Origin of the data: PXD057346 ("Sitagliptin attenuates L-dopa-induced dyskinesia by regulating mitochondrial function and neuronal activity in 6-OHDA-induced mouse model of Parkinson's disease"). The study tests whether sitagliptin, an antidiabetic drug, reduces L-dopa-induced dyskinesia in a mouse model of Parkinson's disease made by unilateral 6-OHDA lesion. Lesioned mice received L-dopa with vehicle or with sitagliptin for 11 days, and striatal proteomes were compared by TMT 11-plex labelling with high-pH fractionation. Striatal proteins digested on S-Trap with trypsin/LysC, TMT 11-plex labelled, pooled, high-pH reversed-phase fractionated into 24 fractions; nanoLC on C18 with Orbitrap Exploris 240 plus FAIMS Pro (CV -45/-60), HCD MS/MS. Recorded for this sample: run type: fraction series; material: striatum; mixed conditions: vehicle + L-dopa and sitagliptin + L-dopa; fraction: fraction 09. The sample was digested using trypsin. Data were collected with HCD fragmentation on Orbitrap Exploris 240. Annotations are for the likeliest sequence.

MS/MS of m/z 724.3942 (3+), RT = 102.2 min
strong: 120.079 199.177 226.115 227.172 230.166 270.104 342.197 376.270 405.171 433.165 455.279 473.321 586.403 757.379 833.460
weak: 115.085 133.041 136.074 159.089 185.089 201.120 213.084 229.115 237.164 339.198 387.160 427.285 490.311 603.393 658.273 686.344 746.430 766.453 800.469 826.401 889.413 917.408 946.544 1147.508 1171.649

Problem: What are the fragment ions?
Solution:
473.321 y2
342.197 b3
226.115 internal PQ
833.460 y5
376.270 y1
230.166 cleaved tag
199.177 a2
227.172 b2
455.279 b4
270.104 internal PDG
586.403 y3
433.165 internal PDGY
746.430 y4
427.285 a4
136.074 imm Y
339.198 internal PQI
229.115 internal ID
213.084 internal PD
946.544 y6
133.041 imm C(cam)
658.273 internal PDGYPQ
201.120 internal IS
237.164 y2++
1171.649 y8
185.089 internal PD-CO

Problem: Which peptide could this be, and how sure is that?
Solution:
1. IIDLIPDGYPQISC(cam)LPK(tmt): 99%